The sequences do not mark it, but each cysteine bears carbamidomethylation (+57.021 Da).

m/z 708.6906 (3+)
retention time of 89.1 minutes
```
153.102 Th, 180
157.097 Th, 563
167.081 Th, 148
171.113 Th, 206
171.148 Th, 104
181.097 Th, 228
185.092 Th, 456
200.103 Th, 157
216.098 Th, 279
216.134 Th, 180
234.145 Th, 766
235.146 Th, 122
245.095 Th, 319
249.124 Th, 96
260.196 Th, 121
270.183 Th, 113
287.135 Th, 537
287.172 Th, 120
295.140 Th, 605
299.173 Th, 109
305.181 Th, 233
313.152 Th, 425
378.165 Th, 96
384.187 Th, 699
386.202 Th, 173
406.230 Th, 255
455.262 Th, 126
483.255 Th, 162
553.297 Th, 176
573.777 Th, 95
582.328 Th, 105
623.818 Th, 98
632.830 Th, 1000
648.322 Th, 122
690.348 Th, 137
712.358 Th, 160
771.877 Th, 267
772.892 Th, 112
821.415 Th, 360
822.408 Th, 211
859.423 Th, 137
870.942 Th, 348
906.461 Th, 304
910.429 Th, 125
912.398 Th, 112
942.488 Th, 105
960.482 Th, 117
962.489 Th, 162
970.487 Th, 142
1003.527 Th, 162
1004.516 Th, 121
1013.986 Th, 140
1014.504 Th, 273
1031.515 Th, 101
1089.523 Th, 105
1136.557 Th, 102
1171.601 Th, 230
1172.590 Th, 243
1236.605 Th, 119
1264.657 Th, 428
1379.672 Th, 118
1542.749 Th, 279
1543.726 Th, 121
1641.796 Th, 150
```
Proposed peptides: {"PSQAVVYDPTRDELFTASK": "confident, 99%"}
Mods: none; Matched intensity: 72%; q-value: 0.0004; Protein match: Inositol-1-monophosphatase (suhB, Q1LPG2); Position in protein: 114-132
Assigned peaks:
157.097  a2
167.081  b2-H2O
171.113  internal AV
185.092  b2
200.103  internal QA
216.098  internal SQ
216.134  y2-H2O
234.145  y2
249.124  internal FT
270.183  internal AVV
287.135  internal SQA
287.172  y3-H2O
295.140  b3-H2O
299.173  internal QAV
305.181  y3
313.152  b3
378.165  internal VYD
384.187  b4
386.202  internal SQAV
406.230  y4
455.262  a5
483.255  b5
553.297  y5
582.328  b6
623.818  y11-H2O++
632.830  y11++
690.348  y12++
712.358  internal PTRDEL
771.877  y13++
821.415  y14++
870.942  y15++
906.461  y16++
970.487  y17++
1264.657  y11
1379.672  y12
1542.749  y13
1641.796  y14

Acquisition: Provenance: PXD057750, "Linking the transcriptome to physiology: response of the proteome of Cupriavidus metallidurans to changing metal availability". This sample is of Cupriavidus metallidurans CH34 origin. Experimental condition: medium: Tris-buffered mineral salt medium with sodium gluconate. The peptides result from digestion with trypsin. Peptides were fragmented with HCD and the spectra were recorded on Orbitrap Exploris 480.